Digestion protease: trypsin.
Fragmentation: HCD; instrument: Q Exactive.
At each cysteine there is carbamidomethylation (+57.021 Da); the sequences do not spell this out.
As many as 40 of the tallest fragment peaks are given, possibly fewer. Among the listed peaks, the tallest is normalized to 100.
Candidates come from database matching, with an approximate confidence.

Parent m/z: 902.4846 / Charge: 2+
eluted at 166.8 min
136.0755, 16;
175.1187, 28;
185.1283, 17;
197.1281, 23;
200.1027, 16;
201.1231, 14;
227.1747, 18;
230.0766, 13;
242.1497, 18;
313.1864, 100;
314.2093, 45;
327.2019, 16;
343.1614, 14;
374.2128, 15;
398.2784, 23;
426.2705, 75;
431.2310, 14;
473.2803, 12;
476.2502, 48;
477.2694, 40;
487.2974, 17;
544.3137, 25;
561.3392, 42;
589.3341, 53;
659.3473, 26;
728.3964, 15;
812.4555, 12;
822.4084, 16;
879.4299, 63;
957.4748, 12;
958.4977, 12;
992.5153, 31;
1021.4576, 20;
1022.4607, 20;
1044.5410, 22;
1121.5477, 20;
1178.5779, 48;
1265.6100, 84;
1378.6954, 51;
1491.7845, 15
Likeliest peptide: IAQILSGELGYGDIAQR [99%]
Modifications: none
Share of listed intensity explained: 66%
Order not shown by the fragments: I1-A2, G12-D13, A15-Q16
Annotated peaks:
- y1+, 175.1187
- y3+, 374.2128
- y4+, 487.2974
- y6+, 659.3473
- y7+, 822.4084
- y8+, 879.4299
- y9+, 992.5153
- y10+, 1121.5477
- y11+, 1178.5779
- y12+, 1265.6100
- y13+, 1378.6954
- y14+, 1491.7845
- b2+, 185.1283
- b3+, 313.1864
- b4+, 426.2705
- b8+, 812.4555
- a4+, 398.2784
- int AQ, 200.1027
- int LS, 201.1231
- int IL, 227.1747
- int QI, 242.1497
- int ILS, 314.2093
- imm Y, 136.0755